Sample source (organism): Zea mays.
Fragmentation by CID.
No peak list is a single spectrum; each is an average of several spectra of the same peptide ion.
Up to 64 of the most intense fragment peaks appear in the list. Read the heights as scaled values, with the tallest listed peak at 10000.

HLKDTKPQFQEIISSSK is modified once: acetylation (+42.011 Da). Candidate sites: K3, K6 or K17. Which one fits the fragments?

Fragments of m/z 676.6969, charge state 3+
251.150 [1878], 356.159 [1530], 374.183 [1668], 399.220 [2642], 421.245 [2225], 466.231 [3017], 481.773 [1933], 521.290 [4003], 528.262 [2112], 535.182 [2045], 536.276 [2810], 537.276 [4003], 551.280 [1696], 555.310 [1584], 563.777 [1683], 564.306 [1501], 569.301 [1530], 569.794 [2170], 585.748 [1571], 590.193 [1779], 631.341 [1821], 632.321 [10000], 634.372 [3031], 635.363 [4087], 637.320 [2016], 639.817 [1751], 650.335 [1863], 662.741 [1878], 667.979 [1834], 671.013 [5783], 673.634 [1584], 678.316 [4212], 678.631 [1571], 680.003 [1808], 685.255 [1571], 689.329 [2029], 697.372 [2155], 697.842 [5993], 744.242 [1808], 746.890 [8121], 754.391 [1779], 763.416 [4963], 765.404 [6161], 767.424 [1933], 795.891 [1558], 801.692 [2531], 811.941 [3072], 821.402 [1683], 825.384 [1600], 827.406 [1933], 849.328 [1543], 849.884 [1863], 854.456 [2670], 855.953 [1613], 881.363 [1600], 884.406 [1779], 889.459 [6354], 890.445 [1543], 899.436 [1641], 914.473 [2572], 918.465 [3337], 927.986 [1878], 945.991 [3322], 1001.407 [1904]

The modification resides on K3; written in full, HLK(+42.01)DTKPQFQEIISSSK. On the basis of b3+ at 421.245, b4+ at 536.276 and y13++ at 746.890, the site that fits is K3, not K6. Ion(s) y11++ at 632.321, y13++ at 746.890 and b6+ at 765.404: match for K3, no match for K17.

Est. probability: 98%
Fragment ions: 632.32 y11++; 746.89 y13++; 889.46 y15++; 765.40 b6+; 697.84 b11++; 671.01 precursor-NH3+++; 763.42 y7+; 521.29 y5+; 945.99 y16++; 634.37 y6+; 536.28 b4+; 854.46 b14++; 399.22 int(LK(+42.01)D); 421.25 b3+; 689.33 b11-NH3++; 637.32 b5+; 251.15 b2+; 754.39 b12++; 795.89 y14-NH3++; 569.30 b9++